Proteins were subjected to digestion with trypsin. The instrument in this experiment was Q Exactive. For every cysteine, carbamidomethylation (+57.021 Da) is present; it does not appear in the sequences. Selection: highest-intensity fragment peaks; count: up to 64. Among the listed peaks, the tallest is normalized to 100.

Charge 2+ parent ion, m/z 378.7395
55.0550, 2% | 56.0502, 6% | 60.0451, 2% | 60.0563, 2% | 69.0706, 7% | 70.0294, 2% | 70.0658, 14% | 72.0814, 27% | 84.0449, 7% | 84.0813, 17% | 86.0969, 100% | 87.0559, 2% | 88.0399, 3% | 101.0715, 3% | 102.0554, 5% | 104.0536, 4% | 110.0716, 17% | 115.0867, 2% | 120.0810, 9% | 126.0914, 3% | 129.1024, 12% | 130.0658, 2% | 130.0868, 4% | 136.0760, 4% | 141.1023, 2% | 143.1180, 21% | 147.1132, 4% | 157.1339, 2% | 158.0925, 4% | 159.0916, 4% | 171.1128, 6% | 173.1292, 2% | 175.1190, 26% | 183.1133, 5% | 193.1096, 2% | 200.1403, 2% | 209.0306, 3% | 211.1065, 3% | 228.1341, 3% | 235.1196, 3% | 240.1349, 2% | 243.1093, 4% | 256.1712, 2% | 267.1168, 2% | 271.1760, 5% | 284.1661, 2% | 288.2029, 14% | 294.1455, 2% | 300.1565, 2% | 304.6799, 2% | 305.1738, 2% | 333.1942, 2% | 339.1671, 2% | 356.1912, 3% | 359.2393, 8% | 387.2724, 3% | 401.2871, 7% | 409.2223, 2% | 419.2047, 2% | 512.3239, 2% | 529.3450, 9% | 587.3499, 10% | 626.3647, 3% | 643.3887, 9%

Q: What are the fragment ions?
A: 86.10 = L/I immonium; 175.12 = y1; 288.20 = y2; 529.35 = y5; 643.39 = y6; 401.29 = y3; 271.18 = y2-NH3; 243.11 = internal-NGA; 158.09 = y1-NH3; 356.19 = b4; 228.13 = b2; 626.36 = y6-NH3; 211.11 = b2-NH3; 200.14 = a2; 512.32 = y5-NH3; 87.06 = N immonium; 339.17 = b4-NH3

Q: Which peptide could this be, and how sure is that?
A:
1. LNGALIR, 95%